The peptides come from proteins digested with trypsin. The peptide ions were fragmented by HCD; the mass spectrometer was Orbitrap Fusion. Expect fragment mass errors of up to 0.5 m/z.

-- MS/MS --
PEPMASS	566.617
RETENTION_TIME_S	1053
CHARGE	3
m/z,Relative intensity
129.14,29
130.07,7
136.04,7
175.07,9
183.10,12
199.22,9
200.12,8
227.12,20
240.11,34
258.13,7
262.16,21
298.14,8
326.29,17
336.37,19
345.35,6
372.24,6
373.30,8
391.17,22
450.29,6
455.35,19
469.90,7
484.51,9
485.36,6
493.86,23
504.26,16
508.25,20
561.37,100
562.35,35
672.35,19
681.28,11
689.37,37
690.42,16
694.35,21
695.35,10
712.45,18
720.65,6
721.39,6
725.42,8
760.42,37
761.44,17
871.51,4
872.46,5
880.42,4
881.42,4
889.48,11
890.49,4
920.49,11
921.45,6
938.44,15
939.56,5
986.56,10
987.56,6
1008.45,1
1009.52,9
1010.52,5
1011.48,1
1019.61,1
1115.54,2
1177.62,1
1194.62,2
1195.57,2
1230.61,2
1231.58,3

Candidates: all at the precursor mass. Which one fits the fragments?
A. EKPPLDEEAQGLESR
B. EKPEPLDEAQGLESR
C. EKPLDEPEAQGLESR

C, EKPLDEPEAQGLESR. Match counts for b and y ions: 18 for A, 19 for B and 22 for C.

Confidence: 0.99
Explained peaks:
mz,ion
175.07,y1
262.16,y2
391.17,y3
504.26,y4
561.37,y5
689.37,y6
345.35,y6++
760.42,y7
889.48,y8
986.56,y9
493.86,y9++
1115.54,y10
1230.61,y11
258.13,b2
712.45,b6
938.44,b8
469.90,b8++
1009.52,b9
1194.62,b11
373.30,y3-H2O
871.51,y8-H2O
872.46,y8-NH3
240.11,b2-H2O
450.29,b4-H2O
694.35,b6-H2O
920.49,b8-H2O
672.35,y12++ or y6-NH3
562.35,y5 M+1
690.42,y6 M+1
761.44,y7 M+1
890.49,y8 M+1
939.56,b8 M+1
987.56,y9 M+1
1010.52,b9 M+1
1195.57,b11 M+1